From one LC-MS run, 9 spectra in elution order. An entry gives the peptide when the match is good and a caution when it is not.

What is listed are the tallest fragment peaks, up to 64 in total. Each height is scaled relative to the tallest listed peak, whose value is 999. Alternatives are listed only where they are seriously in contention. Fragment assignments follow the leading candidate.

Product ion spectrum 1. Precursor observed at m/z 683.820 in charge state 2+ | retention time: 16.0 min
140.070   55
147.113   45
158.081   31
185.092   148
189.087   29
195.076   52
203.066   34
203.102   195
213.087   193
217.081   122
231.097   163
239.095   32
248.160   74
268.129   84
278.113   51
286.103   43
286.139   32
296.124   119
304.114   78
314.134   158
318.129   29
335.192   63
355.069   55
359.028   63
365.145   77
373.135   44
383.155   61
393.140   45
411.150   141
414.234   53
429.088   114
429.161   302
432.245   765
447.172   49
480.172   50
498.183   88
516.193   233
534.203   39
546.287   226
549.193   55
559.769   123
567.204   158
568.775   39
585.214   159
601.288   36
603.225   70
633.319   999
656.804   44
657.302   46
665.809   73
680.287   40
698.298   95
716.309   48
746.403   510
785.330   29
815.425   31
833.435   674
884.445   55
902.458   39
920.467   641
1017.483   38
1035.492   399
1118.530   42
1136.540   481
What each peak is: 147.11 [y1] | 185.09 [internal PS] | 189.09 [internal ST] | 203.07 [internal DS] | 203.10 [a2] | 213.09 [b2-18] | 217.08 [internal TD] | 231.10 [b2] | 248.16 [y2] | 268.13 [internal PST-18] | 286.10 [internal TDS-18] | 286.14 [internal PST] | 304.11 [internal TDS] | 314.13 [b3-18] | 318.13 [internal TTD] | 335.19 [y3] | 414.23 [y4-18] | 429.16 [b4-18] | 432.25 [y4] | 447.17 [b4] | 516.19 [b5-18] | 534.20 [b5] | 546.29 [y5] | 559.77 [y11-18^2] | 568.78 [y11^2] | 603.23 [b6-18] | 633.32 [y6] | 716.31 [b7-18] | 746.40 [y7] | 815.43 [y8-18] | 833.44 [y8] | 902.46 [y9-18] | 920.47 [y9] | 1017.48 [y10-18] | 1035.49 [y10] | 1118.53 [y11-18] | 1136.54 [y11]
Proposed sequence: ETTDSSISNPSTK
Posterior probability: 99%
Intensity explained: 80%
Residues whose order the peaks leave open: E1-T2

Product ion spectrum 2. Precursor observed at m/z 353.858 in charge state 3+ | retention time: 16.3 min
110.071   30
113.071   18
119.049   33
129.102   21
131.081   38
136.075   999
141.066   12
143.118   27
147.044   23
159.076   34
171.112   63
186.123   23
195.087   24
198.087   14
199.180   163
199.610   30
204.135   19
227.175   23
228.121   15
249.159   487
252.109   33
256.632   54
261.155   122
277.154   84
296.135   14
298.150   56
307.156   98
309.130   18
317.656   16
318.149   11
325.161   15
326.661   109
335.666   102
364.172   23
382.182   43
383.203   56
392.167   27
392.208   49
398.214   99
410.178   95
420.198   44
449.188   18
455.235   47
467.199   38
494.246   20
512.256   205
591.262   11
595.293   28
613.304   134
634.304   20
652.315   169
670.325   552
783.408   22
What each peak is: no assignments
Proposed sequence: no reliable match

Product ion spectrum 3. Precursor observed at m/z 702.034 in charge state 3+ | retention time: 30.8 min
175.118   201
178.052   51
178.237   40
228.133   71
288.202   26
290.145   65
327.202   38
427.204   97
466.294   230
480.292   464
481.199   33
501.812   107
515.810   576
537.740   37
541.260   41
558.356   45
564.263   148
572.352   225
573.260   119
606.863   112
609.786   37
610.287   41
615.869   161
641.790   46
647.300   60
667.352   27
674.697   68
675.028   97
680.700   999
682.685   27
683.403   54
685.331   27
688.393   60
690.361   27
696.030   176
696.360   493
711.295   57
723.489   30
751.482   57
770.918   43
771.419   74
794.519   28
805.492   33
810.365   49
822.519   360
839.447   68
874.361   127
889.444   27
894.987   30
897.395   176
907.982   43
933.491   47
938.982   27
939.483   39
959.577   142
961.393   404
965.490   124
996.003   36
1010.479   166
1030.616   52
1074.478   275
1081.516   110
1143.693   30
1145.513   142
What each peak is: 175.12 [y1] | 228.13 [b2] | 290.15 [y2] | 327.20 [b3] | 427.20 [y3] | 564.26 [y4] | 696.03 [precursor-18^3] | 696.36 [precursor-17^3] | 770.92 [b14^2] | 771.42 [b14^2+i] | 839.45 [b15^2] | 889.44 [y15^2] | 907.98 [b16^2] | 938.98 [y16^2] | 939.48 [y16^2+i] | 965.49 [b17^2] | 996.00 [y17^2]
Proposed sequence: INVVKGVAHALSYM[Carbamidomethyl]HHDR
Posterior probability: 15%
Could also be: INVVK[Carbamidomethyl]GVAHALSYMHHDR 15%; INVVKGVAH[Carbamidomethyl]ALSYMHHDR 10%; something else 60%
These differ only in where the modification sits.

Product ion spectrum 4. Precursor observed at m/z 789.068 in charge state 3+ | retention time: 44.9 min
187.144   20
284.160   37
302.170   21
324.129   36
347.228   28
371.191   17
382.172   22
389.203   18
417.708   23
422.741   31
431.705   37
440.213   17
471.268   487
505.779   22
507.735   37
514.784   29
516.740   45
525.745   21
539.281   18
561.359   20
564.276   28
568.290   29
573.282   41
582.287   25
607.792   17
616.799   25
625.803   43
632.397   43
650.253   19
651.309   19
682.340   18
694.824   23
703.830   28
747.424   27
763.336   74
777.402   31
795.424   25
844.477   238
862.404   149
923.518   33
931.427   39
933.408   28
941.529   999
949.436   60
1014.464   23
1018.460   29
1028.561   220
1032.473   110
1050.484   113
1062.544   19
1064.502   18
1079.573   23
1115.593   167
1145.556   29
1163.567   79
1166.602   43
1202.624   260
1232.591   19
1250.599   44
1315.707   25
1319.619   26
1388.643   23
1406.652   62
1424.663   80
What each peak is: 284.16 [internal STL-18] | 302.17 [internal STL] | 324.13 [b3] | 347.23 [y3] | 382.17 [b7^2] | 389.20 [internal STLS] | 422.74 [y8^2] | 431.71 [b8^2] | 440.21 [internal PGD[Carbamidomethyl]L] | 471.27 [y9^2] | 505.78 [y10-18^2] | 514.78 [y10^2] | 516.74 [b10-18^2] | 525.75 [b10^2] | 539.28 [internal PGD[Carbamidomethyl]LV] | 561.36 [y5] | 573.28 [b11-18^2] | 582.29 [b11^2] | 616.80 [b12-18^2] | 625.80 [b12^2] | 632.40 [y6] | 650.25 [b6] | 703.83 [b14-18^2] | 747.42 [y7] | 763.34 [b7] | 844.48 [y8] | 862.40 [b8] | 923.52 [y9-18] | 931.43 [b9-18] | 941.53 [y9] | 949.44 [b9] | 1028.56 [y10] | 1032.47 [b10-18] | 1050.48 [b10] | 1115.59 [y11] | 1145.56 [b11-18] | 1163.57 [b11] | 1202.62 [y12] | 1232.59 [b12-18] | 1250.60 [b12] | 1315.71 [y13] | 1319.62 [b13-18] | 1406.65 [b14-18] | 1424.66 [b14]
Proposed sequence: GEHPGD[Carbamidomethyl]LVSTLSSSPPDATLSLK
Posterior probability: 65%
Could also be: something else 35%

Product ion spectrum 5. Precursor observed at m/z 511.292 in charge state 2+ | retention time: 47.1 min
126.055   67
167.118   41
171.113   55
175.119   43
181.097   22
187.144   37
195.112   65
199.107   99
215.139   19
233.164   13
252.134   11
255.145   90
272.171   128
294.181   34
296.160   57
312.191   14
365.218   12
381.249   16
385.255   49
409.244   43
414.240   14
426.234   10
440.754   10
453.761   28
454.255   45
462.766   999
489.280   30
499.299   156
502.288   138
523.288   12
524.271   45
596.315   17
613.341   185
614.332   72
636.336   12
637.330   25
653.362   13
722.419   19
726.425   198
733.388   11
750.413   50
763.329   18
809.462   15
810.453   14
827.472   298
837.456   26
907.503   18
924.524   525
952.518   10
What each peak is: 167.12 [a2] | 171.11 [internal PT-28] | 175.12 [y1] | 181.10 [internal PT-18] | 187.14 [internal TL-28] | 195.11 [b2] | 199.11 [internal PT] | 215.14 [internal TL] | 255.15 [y2-17] | 272.17 [y2] | 294.18 [internal PTL-18] | 296.16 [b3] | 312.19 [internal PTL] | 381.25 [a4] | 385.26 [y3] | 409.24 [b4] | 414.24 [y7^2] | 426.23 [internal PTLN] | 453.76 [y8-18^2] | 454.26 [y8-17^2] | 462.77 [y8^2] | 499.30 [y4] | 502.29 [precursor-18^2] | 523.29 [b5] | 596.32 [y5-17] | 613.34 [y5] | 637.33 [b6] | 653.36 [internal PTLNNL] | 722.42 [a7] | 726.43 [y6] | 733.39 [b7-17] | 750.41 [b7] | 809.46 [y7-18] | 810.45 [y7-17] | 827.47 [y7] | 907.50 [y8-17] | 924.52 [y8]
Proposed sequence: PPTLNNLPR
Posterior probability: 99%
Intensity explained: 92%
Residues whose order the peaks leave open: none

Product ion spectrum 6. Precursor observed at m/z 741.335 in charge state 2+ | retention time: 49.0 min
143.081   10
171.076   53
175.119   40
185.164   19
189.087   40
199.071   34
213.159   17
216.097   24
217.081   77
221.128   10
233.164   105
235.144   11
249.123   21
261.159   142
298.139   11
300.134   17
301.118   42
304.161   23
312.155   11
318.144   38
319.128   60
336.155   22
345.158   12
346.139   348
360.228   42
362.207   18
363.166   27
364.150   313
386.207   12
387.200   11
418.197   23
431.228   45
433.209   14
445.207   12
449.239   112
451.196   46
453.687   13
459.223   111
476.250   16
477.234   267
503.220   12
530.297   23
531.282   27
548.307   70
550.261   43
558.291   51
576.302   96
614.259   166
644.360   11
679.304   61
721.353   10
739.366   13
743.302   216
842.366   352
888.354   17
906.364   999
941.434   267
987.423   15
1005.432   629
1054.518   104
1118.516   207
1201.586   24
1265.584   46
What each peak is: 175.12 [y1] | 185.16 [internal LV-28] | 189.09 [a2] | 199.07 [b2-18] | 213.16 [internal LV] | 217.08 [b2] | 221.13 [internal TF-28] | 233.16 [internal FL-28] | 249.12 [internal TF] | 261.16 [internal FL] | 304.16 [y2] | 336.16 [a3] | 346.14 [b3-18] | 360.23 [internal FLV] | 362.21 [internal TFL] | 364.15 [b3] | 387.20 [y3-64] | 449.24 [a4] | 451.20 [y3] | 453.69 [y6^2] | 459.22 [b4-18] | 477.23 [b4] | 503.22 [y7^2] | 548.31 [a5] | 550.26 [y4-64] | 558.29 [b5-18] | 576.30 [b5] | 614.26 [y4] | 679.30 [y5-64] | 721.35 [b6-18] | 739.37 [b6] | 743.30 [y5] | 842.37 [y6-64] | 888.35 [y6-18] | 906.36 [y6] | 941.43 [y7-64] | 987.42 [y7-18] | 1005.43 [y7] | 1054.52 [y8-64] | 1118.52 [y8] | 1201.59 [y9-64] | 1265.58 [y9]
Proposed sequence: N[Deamidated]TFLVYEYM[Oxidation]ER
Posterior probability: 99%
Intensity explained: 91%
Residues whose order the peaks leave open: N1-T2

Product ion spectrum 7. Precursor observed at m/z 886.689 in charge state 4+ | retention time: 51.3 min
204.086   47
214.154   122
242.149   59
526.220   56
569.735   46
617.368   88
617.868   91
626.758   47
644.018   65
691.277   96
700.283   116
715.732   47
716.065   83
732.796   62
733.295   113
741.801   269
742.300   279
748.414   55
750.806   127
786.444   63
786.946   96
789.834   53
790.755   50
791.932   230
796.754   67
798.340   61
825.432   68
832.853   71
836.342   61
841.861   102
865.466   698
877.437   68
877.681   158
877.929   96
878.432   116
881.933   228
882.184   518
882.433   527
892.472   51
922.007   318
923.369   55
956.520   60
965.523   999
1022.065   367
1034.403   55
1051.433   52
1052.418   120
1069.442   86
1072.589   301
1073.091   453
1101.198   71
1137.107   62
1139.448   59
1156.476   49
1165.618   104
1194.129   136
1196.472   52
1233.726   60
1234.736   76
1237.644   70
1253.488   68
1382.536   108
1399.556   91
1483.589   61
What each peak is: 214.15 [a2] | 242.15 [b2] | 526.22 [b9-18^2] | 569.74 [b10-18^2] | 617.37 [y10^2] | 617.87 [y10^2+i] | 626.76 [b12-18^2] | 644.02 [y16^3] | 691.28 [b13-18^2] | 700.28 [b13^2] | 741.80 [b14-18^2] | 742.30 [b14-17^2] | 748.41 [y12^2] | 750.81 [b14^2] | 791.93 [y13^2] | 798.34 [b15-18^2] | 825.43 [y22^3] | 836.34 [b7-17] | 841.86 [b16-18^2] | 865.47 [y14^2] | 881.93 [precursor-18^4] | 882.18 [precursor-17^4] | 882.43 [precursor-17^4+i] | 922.01 [y15^2] | 923.37 [b8-17] | 956.52 [y16-18^2] | 965.52 [y16^2] | 1022.07 [y17^2] | 1051.43 [b9-18] | 1052.42 [b9-17] | 1069.44 [b9] | 1072.59 [y18^2] | 1073.09 [y18^2+i] | 1101.20 [y29^3] | 1137.11 [y19^2] | 1139.45 [b10-17] | 1156.48 [b10] | 1165.62 [y20^2] | 1194.13 [y21^2] | 1196.47 [b11-17] | 1233.73 [y10] | 1234.74 [y10+i] | 1237.64 [y22^2] | 1253.49 [b12-17] | 1382.54 [b13-17] | 1399.56 [b13] | 1483.59 [b14-17]
Proposed sequence: QIEEHTDSESGGETLSIFSFDGKVRYQEIIK selected as M+1
Posterior probability: 90%
Intensity explained: 86%
Residues whose order the peaks leave open: Q1-I2, E3-E9, F20-D21, G22-K31

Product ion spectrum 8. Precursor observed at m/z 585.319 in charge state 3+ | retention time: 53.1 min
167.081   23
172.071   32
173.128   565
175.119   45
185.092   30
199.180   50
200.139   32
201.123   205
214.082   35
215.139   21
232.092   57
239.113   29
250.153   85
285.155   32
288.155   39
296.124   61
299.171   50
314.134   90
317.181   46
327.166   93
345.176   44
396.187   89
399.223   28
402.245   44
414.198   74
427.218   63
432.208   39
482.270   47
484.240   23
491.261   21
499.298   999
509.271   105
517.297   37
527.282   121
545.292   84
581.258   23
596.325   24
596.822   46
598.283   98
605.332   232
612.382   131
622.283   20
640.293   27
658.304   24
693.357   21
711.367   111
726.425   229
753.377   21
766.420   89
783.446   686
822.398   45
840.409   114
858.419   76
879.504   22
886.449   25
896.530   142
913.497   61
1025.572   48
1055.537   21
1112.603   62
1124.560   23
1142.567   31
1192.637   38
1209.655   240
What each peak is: 167.08 [internal PS-18] | 172.07 [internal GN] | 173.13 [a2] | 175.12 [y1] | 185.09 [internal PS] | 201.12 [b2] | 214.08 [internal SGS-18] | 232.09 [internal SGS] | 250.15 [y4^2] | 285.16 [internal IGN] | 288.16 [b3] | 296.12 [internal PSE-18] | 314.13 [internal PSE] | 317.18 [a4] | 327.17 [b4-18] | 345.18 [b4] | 402.25 [y3] | 414.20 [b5-18] | 427.22 [internal IPSE] | 432.21 [b5] | 482.27 [y4-17] | 484.24 [internal PSEIG] | 499.30 [y4] | 517.30 [a6] | 527.28 [b6-18] | 545.29 [b6] | 596.33 [y11-18^2] | 596.82 [y11-17^2] | 598.28 [internal PSEIGN] | 605.33 [y11^2] | 612.38 [y5] | 711.37 [b8-18] | 726.43 [y6] | 766.42 [y7-17] | 783.45 [y7] | 840.41 [b9-18] | 858.42 [b9] | 879.50 [y8-17] | 896.53 [y8] | 1025.57 [y9] | 1112.60 [y10] | 1124.56 [b12-18] | 1142.57 [b12] | 1192.64 [y11-17] | 1209.66 [y11]
Proposed sequence: SLSGSIPSEIGNLPNLR
Posterior probability: 99%
Intensity explained: 88%
Residues whose order the peaks leave open: S1-L2, N15-L16

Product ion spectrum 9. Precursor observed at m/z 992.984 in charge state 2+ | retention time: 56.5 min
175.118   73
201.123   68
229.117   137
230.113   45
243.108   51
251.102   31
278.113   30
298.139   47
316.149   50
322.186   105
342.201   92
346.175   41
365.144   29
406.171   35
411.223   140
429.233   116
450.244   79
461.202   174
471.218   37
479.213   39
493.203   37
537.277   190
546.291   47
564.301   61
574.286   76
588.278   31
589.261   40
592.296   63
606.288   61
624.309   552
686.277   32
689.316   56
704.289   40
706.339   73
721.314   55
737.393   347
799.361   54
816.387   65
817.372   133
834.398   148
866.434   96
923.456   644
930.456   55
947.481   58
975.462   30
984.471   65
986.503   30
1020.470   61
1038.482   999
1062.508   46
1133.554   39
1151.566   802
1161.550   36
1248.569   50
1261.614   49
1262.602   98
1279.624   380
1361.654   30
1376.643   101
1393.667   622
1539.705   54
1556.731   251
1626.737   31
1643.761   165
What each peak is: 175.12 [y1] | 201.12 [a2] | 229.12 [b2] | 243.11 [internal NQ] | 251.10 [internal SY] | 278.11 [internal YN] | 298.14 [internal DLS-18] | 316.15 [internal DLS] | 322.19 [y2] | 342.20 [b3] | 365.14 [internal SYN] | 406.17 [internal YNQ] | 411.22 [b4-18] | 429.23 [b4] | 450.24 [y3] | 471.22 [internal NQLD] | 479.21 [internal DLSY] | 493.20 [internal SYNQ] | 537.28 [y4] | 564.30 [a5] | 574.29 [b5-18] | 592.30 [b5] | 624.31 [y5] | 689.32 [b6-17] | 706.34 [b6] | 737.39 [y6] | 816.39 [b7-18] | 817.37 [b7-17] | 834.40 [b7] | 866.43 [y7] | 923.46 [y8] | 930.46 [b8-17] | 947.48 [b8] | 984.47 [precursor-17^2] | 1020.47 [y9-18] | 1038.48 [y9] | 1062.51 [b9] | 1133.55 [y10-18] | 1151.57 [y10] | 1248.57 [b11] | 1261.61 [y11-18] | 1262.60 [y11-17] | 1279.62 [y11] | 1361.65 [b12] | 1376.64 [y12-17] | 1393.67 [y12] | 1539.71 [y13-17] | 1556.73 [y13] | 1626.74 [y14-17] | 1643.76 [y14]
Proposed sequence: LDLSYNQLDGEISSQFR
Posterior probability: 99%
Intensity explained: 91%
Residues whose order the peaks leave open: L1-D2

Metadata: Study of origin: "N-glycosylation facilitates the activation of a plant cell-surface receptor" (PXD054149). The sample was obtained from Arabidopsis thaliana. MIK2-HA immunopurified from 35S::MIK2-HA seedlings with anti-HA agarose, SDS-PAGE gel band in-gel trypsin digestion; nano-LC C18 60-min gradient, Orbitrap Fusion Lumos DDA with HCD-product-dependent EThcD for glycopeptides. Conditions of this sample: material: seedlings, MIK2-HA gel band; genotype: 35S::MIK2-HA overexpression; time: 2 weeks; medium: 1/2 MS plates; extract: anti-HA immunoprecipitation, in-gel trypsin digest. Enzymatic digestion was performed using trypsin. Mass spectrometer: Orbitrap Fusion Lumos. Fragmentation method: HCD.